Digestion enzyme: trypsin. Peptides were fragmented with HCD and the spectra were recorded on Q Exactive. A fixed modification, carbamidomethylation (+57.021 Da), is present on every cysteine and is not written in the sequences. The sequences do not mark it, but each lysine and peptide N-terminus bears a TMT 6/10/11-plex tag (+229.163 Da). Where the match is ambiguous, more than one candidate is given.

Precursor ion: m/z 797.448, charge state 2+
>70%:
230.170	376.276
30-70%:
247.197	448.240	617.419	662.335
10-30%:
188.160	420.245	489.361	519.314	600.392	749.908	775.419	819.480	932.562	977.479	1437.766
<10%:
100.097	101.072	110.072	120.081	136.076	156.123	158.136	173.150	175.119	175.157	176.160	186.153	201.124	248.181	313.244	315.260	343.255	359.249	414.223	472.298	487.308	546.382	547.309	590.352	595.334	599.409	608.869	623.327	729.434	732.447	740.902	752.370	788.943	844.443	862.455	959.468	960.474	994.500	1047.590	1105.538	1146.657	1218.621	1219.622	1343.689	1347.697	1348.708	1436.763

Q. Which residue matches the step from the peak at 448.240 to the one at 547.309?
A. A gap of 99.069 fits valine (V), residue mass 99.068.

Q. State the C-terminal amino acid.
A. The residue is lysine (K).

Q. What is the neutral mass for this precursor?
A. The m/z less the proton mass (1.00728), all multiplied by 2, is 1592.881 Da.

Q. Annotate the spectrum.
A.
- y1+ +K, 376.276
- y2+ +L, 489.361
- y3+ +Q, 617.419
- y4+ +D, 732.447
- y5+ +S, 819.480
- y6+ +I, 932.562
- y7+ +D, 1047.590
- y8+ +V, 1146.657
- b1+ +W(+31.99), 448.240
- b2+ +V, 547.309
- b3+ +D, 662.335
- b4+ +I, 775.419
- b5+ +S, 862.455
- b6+ +D, 977.479
- b7+ +Q, 1105.538
- b8+ +L, 1218.621
- y1-NH3+, 359.249
- y3-H2O+, 599.409
- y3-NH3+, 600.392
- b5-H2O+, 844.443
- b6-H2O+, 959.468
- a1+, 420.245
- a2+, 519.314
- prec-NH3++, 788.943
- internal IS, 201.124
- imm(Q), 101.072
- cleaved tag, 230.170
- b6-H2O+ isotope, 960.474
- b8+ isotope, 1219.622

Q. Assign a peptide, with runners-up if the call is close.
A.
- W(+31.99)VDISDQLK, very likely

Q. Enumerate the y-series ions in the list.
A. y1, y2, y3, y4, y5, y6, y7 and y8.

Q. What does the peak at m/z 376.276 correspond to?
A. m/z 376.276 corresponds to y1+, i.e. the last residue (K), charge 1+.